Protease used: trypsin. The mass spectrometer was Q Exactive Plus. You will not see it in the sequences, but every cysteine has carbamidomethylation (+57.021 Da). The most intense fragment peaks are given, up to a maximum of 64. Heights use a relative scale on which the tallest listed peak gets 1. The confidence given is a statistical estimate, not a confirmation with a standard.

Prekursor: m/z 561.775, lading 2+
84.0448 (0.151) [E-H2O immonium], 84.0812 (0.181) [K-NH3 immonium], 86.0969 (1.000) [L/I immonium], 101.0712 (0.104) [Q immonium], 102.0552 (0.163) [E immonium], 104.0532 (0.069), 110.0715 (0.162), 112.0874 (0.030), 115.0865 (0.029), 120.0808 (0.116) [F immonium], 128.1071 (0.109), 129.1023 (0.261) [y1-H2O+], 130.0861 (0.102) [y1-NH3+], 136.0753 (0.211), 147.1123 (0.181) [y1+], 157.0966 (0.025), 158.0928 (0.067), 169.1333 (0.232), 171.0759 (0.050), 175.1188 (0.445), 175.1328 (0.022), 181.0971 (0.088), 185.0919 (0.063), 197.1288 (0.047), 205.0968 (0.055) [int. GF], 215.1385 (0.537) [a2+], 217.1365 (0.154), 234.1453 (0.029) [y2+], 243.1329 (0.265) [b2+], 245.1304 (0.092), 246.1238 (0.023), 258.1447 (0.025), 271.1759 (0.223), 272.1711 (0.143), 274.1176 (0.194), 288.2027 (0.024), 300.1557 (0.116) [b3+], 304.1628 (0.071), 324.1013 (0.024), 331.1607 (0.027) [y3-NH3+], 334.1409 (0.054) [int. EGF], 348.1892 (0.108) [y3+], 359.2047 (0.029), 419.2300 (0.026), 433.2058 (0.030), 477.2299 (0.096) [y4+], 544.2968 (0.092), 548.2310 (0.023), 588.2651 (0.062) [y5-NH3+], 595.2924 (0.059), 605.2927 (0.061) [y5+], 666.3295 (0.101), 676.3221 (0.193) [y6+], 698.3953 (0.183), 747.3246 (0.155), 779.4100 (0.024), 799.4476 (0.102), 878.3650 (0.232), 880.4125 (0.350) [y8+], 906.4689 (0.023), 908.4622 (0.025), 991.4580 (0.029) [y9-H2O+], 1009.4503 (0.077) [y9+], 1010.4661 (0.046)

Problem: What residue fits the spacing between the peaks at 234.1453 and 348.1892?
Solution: A gap of 114.0439 fits asparagine (N), residue mass 114.0429.

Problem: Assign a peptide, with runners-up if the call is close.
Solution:
#1 LEGFAQENSK: 99%
Further peaks fit a co-eluting peptide: LMMAQDEER [z=2] - 175.1188 is y1+ | 245.1304 is b2+ | 304.1628 is y2+ | 433.2058 is y3+ | 548.2310 is y4+ | 747.3246 is y6+ | 878.3650 is y7+